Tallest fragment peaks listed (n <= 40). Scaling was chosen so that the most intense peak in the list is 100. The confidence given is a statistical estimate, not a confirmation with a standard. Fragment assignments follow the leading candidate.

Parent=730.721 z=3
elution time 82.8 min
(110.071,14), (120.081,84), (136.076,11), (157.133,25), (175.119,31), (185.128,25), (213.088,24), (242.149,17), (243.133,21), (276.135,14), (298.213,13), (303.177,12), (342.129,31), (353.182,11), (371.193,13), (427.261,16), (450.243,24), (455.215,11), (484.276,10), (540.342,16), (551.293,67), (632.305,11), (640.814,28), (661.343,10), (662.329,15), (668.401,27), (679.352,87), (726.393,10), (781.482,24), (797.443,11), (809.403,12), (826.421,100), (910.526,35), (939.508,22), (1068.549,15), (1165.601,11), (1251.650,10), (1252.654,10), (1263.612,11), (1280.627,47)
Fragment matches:
y(1) +R: 175.119
y(2) +Q: 303.177
y(3) +F: 450.243
y(4) +T: 551.293
y(5) +Q: 679.352
y(6) +F: 826.421
y(7) +L: 939.508
y(8) +E: 1068.549
y(10) +PD: 1280.627
y(10)++: 640.814
b(2) +AL: 185.128
b(3) +L: 298.213
b(5) +EL: 540.342
b(6) +Q: 668.401
b(7) +L: 781.482
b(8) +E: 910.526
b(11) +PDE: 1251.650
y(5)-H2O: 661.343
y(5)-NH3: 662.329
y(6)-NH3: 809.403
y(10)-NH3: 1263.612
y(10)-NH3++: 632.305
a(2): 157.133
internal PD: 213.088
internal LQ: 242.149
internal LE: 243.133
internal FQ: 276.135
internal EPD: 342.129
internal ELQ-H2O: 353.182
internal ELQ: 371.193
internal LEPD: 455.215
internal LELQ: 484.276
imm F: 120.081
b(11) iso1: 1252.654
Candidates, best first:
#1 ALLELQLEPDELFQTFQR: 99%
Molecular formula: C100H156N24O31 | Explained intensity: 93% | Cleavages seen: 14 of 17

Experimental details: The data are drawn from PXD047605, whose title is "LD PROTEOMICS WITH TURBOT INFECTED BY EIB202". This sample is of Scophthalmus maximus origin. Sample conditions: material: liver lipid droplets; time: 48 hours post-injection; treatment: PBS injection (control). Proteins were proteolysed with trypsin. Recorded with HCD fragmentation (instrument: Q Exactive HF).